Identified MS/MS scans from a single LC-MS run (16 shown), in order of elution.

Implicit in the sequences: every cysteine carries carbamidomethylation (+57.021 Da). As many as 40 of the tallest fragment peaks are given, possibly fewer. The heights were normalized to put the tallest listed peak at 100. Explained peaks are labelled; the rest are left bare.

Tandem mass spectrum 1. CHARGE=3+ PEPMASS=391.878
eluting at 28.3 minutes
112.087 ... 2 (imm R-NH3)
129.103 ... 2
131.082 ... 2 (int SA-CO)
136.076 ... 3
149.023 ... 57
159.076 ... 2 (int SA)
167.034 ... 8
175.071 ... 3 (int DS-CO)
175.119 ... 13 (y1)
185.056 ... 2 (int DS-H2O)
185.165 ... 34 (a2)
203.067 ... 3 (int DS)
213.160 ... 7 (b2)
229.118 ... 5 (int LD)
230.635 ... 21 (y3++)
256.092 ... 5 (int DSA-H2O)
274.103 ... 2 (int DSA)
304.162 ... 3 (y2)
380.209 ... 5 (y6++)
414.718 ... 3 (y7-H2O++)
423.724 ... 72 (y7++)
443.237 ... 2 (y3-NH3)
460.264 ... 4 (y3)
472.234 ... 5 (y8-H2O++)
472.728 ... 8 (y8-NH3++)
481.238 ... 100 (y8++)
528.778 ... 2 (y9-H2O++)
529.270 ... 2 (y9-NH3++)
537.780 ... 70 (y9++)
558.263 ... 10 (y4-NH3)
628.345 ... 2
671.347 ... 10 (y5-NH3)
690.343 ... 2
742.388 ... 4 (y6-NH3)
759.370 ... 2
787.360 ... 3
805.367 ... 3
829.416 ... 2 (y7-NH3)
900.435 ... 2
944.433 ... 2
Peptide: VLDSALDRER
Certainty: 0.99
Intensity explained: 82%

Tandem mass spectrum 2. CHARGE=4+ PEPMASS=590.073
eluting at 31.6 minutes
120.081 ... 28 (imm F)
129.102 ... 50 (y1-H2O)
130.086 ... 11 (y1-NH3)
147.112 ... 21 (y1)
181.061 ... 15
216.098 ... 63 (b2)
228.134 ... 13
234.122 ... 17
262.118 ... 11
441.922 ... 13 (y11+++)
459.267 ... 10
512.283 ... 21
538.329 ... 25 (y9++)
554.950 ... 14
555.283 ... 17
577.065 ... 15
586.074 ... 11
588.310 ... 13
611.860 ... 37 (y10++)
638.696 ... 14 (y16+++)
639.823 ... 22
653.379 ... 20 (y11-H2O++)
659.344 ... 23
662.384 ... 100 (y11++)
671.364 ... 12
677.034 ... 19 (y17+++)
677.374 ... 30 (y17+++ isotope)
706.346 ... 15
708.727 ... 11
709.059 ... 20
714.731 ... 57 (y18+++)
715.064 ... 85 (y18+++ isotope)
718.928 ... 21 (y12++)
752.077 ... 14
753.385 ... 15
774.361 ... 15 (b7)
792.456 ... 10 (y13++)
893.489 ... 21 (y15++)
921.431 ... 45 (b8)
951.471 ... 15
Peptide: SQIDKSDFITFGKKEETKKK
Certainty: 0.99
Intensity explained: 69%

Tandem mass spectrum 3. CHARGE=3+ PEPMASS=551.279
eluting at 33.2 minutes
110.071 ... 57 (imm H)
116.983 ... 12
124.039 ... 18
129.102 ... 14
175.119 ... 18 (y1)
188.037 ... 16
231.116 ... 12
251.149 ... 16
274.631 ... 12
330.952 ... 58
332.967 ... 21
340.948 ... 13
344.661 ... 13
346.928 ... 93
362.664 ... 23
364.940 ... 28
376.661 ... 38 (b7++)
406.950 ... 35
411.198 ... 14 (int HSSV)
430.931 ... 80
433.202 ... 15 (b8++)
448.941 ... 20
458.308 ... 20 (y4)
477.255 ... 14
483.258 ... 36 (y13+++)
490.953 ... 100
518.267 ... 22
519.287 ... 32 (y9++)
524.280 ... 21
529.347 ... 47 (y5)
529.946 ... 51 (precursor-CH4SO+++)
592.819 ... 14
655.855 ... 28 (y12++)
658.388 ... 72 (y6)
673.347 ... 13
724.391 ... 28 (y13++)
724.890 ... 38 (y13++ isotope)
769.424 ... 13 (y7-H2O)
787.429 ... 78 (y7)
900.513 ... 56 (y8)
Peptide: GM[Oxidation]HSSVHLEEAGILR
Certainty: 0.99
Intensity explained: 49%

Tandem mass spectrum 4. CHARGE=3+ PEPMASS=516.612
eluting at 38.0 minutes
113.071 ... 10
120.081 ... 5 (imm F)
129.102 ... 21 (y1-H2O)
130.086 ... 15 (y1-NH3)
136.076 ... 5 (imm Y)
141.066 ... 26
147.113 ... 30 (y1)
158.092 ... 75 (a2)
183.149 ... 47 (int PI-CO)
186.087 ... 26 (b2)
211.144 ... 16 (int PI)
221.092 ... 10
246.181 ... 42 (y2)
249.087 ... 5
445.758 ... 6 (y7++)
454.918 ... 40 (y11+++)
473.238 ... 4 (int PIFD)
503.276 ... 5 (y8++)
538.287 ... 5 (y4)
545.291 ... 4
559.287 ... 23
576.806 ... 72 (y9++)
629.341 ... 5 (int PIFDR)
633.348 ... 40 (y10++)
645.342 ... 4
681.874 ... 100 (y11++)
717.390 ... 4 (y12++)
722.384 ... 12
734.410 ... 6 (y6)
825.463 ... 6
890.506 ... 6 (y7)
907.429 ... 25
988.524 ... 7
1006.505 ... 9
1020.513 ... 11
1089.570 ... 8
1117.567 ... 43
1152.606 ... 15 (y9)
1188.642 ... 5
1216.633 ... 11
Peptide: NAPIFDRPVYEVK
Certainty: 0.99
Intensity explained: 73% | Species: Homo sapiens

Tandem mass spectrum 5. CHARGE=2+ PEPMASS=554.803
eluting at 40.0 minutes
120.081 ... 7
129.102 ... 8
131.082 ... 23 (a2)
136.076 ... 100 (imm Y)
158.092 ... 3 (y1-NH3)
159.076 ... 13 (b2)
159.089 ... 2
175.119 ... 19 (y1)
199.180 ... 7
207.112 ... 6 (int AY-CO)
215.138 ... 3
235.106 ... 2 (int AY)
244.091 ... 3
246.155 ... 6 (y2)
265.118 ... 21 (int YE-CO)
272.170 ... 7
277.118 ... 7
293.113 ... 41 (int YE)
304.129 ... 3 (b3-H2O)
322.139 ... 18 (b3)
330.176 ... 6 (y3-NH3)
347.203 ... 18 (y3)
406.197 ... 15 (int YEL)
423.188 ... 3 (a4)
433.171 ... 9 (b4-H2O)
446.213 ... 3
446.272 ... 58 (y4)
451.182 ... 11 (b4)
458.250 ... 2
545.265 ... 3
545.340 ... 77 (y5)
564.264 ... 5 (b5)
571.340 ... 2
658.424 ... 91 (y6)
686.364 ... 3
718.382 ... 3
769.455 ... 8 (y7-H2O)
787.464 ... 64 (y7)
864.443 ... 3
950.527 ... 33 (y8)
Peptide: SAYELVVTAR
Certainty: 0.99
Intensity explained: 91%

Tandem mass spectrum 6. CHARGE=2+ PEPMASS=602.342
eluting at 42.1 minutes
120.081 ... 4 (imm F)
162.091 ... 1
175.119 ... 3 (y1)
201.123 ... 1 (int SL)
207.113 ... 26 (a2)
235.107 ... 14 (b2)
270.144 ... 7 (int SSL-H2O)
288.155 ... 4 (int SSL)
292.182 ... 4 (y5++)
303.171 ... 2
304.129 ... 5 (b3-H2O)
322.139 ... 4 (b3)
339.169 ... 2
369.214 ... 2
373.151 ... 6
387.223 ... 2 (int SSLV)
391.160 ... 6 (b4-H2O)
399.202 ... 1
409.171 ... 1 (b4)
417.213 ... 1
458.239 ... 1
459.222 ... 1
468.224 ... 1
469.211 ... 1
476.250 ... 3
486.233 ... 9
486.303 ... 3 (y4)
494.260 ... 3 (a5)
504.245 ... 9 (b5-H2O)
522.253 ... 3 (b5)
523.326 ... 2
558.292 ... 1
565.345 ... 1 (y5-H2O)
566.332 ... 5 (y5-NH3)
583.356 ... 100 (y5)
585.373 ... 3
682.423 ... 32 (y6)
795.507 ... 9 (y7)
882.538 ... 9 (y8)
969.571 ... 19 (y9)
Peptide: SFSSLVPPTIR
Certainty: 0.99
Intensity explained: 88% | Species: Homo sapiens

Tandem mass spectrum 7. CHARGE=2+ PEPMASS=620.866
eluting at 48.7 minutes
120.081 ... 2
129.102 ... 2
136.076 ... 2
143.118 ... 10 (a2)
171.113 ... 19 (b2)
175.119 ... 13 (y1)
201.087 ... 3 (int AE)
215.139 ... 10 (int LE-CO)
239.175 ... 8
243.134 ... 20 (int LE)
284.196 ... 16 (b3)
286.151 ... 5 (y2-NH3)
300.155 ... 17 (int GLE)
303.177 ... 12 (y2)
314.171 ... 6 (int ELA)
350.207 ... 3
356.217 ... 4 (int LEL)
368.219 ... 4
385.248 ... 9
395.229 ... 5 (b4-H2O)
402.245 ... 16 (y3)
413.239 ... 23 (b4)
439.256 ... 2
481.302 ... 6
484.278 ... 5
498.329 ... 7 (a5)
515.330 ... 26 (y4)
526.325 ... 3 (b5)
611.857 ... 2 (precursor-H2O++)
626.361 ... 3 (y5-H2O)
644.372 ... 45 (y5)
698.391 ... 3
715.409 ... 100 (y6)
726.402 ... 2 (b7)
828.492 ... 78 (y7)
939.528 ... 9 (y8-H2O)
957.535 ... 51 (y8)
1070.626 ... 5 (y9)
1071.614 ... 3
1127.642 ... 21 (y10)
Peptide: LGLELAELVQR
Certainty: 0.99
Intensity explained: 91%

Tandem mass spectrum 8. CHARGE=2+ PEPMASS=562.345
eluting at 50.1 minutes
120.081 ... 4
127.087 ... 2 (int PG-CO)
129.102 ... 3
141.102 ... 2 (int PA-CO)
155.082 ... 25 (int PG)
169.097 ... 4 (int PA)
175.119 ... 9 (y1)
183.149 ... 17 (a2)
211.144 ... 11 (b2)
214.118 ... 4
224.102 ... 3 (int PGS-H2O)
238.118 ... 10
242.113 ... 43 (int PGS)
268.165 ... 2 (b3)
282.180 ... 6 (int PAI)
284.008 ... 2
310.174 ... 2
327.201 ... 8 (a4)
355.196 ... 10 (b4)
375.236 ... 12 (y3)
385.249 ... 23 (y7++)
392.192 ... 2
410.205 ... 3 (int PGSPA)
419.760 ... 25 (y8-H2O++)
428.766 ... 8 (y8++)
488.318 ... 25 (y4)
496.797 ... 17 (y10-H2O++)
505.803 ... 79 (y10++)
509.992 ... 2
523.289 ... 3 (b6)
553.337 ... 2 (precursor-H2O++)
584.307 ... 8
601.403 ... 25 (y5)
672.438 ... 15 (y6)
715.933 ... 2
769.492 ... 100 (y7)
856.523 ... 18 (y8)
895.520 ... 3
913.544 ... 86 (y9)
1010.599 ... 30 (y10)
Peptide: IPGSPAIISIR
Certainty: 0.99
Intensity explained: 93%

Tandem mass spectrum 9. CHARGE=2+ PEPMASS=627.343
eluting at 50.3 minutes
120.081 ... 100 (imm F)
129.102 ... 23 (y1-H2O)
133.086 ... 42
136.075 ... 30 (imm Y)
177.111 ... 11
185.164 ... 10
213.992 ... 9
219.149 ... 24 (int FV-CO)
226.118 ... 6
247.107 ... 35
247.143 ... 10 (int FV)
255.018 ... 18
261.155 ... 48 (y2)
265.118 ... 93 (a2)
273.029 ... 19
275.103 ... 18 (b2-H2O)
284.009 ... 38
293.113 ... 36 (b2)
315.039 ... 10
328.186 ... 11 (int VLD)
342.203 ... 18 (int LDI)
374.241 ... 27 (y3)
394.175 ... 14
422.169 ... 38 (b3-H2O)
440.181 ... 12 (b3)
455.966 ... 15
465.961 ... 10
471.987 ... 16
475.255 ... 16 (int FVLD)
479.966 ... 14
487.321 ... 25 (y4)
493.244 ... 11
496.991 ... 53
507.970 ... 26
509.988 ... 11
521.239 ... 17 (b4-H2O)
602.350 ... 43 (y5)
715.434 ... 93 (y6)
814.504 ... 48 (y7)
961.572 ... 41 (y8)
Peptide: EYFVLDIINK
Certainty: 0.99
Intensity explained: 68% | Species: Homo sapiens

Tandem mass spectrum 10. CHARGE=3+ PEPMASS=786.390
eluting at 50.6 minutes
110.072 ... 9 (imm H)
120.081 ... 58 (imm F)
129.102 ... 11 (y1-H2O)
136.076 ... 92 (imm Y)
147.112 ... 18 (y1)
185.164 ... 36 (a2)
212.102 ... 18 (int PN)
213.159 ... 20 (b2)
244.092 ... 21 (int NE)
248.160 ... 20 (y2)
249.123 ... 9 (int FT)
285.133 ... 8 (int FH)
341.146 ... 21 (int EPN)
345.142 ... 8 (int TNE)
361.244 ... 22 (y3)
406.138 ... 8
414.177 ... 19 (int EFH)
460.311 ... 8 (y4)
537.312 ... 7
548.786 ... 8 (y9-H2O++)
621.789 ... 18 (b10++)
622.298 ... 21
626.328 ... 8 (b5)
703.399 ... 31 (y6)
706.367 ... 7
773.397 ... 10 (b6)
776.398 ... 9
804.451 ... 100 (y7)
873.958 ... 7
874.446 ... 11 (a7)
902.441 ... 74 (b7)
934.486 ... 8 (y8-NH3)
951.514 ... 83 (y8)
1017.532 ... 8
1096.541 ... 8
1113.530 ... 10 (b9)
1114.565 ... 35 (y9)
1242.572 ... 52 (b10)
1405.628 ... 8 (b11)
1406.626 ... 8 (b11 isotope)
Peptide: VLEFHFEPNEYFTNEVLTK isolated at M+1
Certainty: 0.90
Intensity explained: 92% | Species: Homo sapiens

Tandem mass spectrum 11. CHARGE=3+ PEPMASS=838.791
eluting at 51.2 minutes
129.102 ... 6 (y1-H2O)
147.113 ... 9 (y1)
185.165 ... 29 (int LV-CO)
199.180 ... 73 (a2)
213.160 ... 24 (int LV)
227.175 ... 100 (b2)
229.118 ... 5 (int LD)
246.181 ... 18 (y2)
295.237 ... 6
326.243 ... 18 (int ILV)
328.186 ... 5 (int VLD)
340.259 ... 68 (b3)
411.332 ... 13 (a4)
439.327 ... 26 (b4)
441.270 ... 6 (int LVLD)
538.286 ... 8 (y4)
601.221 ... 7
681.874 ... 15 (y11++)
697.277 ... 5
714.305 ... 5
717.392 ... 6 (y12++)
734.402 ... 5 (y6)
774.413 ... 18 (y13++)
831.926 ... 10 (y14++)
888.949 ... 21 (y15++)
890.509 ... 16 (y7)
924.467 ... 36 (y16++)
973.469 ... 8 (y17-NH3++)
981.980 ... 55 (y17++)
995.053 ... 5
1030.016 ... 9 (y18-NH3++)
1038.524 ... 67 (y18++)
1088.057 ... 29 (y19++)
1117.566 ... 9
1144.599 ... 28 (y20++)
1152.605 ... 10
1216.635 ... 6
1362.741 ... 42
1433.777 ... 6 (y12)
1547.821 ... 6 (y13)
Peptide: LILVLDANDNAPIFDRPVYEVK
Certainty: 0.99
Intensity explained: 89% | Species: Homo sapiens

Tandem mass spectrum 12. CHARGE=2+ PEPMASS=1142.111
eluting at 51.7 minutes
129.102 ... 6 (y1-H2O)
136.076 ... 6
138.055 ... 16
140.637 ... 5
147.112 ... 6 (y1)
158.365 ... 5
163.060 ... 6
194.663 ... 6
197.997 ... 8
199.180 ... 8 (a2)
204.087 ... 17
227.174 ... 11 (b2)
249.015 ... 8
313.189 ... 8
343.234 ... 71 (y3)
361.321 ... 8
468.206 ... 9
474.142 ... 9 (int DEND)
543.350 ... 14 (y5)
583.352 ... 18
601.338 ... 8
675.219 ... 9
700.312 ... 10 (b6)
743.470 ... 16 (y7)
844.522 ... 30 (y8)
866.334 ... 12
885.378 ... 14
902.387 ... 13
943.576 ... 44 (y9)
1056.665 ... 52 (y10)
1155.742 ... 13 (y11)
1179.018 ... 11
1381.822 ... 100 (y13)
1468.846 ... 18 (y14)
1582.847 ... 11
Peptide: LLDENDNSPEVIVTSLSLPVK isolated at M+1
Certainty: 0.90
Intensity explained: 67% | Species: Homo sapiens

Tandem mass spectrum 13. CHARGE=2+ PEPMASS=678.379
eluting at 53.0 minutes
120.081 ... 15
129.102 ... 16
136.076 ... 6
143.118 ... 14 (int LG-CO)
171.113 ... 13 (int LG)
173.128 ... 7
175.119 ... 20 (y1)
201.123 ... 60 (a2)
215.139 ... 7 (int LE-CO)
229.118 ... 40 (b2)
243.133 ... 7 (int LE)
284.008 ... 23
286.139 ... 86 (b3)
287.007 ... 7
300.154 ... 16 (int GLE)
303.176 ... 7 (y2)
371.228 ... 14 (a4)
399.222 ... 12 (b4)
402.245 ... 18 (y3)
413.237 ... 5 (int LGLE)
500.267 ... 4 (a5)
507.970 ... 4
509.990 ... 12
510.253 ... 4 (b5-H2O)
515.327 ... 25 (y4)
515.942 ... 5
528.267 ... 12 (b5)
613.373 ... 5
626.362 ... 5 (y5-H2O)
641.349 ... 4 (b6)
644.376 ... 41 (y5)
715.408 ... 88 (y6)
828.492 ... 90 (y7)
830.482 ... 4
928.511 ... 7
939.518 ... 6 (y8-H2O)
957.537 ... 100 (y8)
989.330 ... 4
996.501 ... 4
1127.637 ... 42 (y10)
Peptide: DLGLELAELVQR
Certainty: 0.99
Intensity explained: 86%

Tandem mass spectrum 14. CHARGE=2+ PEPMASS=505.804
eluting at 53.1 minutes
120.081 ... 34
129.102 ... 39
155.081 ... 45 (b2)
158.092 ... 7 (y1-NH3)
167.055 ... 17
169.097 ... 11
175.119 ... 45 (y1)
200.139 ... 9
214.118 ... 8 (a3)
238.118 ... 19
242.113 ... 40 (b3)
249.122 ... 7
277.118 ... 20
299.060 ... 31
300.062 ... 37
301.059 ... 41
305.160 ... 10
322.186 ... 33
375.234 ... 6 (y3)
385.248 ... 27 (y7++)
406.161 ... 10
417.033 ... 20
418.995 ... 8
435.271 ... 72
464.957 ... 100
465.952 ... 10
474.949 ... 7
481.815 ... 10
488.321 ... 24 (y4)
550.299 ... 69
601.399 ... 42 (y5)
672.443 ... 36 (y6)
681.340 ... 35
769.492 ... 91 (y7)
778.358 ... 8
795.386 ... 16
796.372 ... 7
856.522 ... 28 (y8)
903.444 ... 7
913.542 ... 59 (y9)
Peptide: PGSPAIISIR
Certainty: 0.99
Intensity explained: 40%

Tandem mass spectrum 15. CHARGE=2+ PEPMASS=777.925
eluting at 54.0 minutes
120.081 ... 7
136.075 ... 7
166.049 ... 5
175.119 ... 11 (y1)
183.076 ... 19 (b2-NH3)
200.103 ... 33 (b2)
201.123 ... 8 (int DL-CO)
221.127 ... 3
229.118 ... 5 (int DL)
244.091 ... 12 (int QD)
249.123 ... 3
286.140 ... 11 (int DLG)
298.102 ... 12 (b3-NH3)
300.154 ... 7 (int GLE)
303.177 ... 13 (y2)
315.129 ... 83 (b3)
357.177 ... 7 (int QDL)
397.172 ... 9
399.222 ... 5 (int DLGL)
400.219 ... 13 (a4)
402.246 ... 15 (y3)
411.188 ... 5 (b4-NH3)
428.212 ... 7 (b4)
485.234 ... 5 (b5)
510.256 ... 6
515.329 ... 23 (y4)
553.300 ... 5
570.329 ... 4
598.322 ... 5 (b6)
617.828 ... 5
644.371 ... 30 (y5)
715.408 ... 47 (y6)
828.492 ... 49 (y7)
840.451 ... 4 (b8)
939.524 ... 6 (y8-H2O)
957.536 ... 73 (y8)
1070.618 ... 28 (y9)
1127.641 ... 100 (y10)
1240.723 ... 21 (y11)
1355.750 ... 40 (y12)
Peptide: AQDLGLELAELVQR
Certainty: 0.99
Intensity explained: 93%

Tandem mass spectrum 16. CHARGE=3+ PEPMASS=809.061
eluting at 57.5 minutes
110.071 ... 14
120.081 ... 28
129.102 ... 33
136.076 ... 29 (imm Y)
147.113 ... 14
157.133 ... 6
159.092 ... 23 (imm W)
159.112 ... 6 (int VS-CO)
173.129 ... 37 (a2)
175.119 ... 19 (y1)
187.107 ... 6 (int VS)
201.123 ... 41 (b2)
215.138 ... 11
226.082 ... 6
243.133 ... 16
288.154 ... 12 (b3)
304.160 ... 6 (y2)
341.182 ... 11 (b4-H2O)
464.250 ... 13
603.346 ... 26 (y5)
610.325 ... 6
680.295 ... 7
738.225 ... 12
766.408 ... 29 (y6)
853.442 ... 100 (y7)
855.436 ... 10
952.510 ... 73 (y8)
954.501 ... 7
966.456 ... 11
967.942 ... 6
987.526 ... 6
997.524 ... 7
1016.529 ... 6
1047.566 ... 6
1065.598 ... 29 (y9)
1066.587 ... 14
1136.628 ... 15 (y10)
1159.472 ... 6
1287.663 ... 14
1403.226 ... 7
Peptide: TVSAWDADAQENALVSYSLVER isolated at M+1
Certainty: 0.90
Intensity explained: 64%

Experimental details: The sample material stems from Homo sapiens. Fragmentation by HCD.